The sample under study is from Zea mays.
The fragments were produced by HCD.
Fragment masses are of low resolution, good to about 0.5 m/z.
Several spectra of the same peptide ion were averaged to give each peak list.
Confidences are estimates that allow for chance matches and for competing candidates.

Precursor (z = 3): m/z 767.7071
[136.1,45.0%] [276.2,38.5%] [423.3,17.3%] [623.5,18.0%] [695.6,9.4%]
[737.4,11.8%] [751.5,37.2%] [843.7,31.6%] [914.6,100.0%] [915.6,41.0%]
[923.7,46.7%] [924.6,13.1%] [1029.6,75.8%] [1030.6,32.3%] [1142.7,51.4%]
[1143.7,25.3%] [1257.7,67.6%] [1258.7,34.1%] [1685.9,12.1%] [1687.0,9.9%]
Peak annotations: y6 (751.5), y7 (914.6), y8 (1029.6), y9 (1142.7), y10 (1257.7), y15 (1685.9), y15(2+) (843.7), y16(2+) (923.7), immonium Y (136.1), y7 iso1 (915.6), y8 iso1 (1030.6), y9 iso1 (1143.7), y10 iso1 (1258.7), y15 iso1 (1687.0)
Candidate peptides:
1. IVDQC(+57.02)SNGGLDLDYETVFKK (confidence 0.90)
Molecular formula: C100H157N25O35S | Calculated monoisotopic mass: 2300.0995 Da | Explained intensity: 85%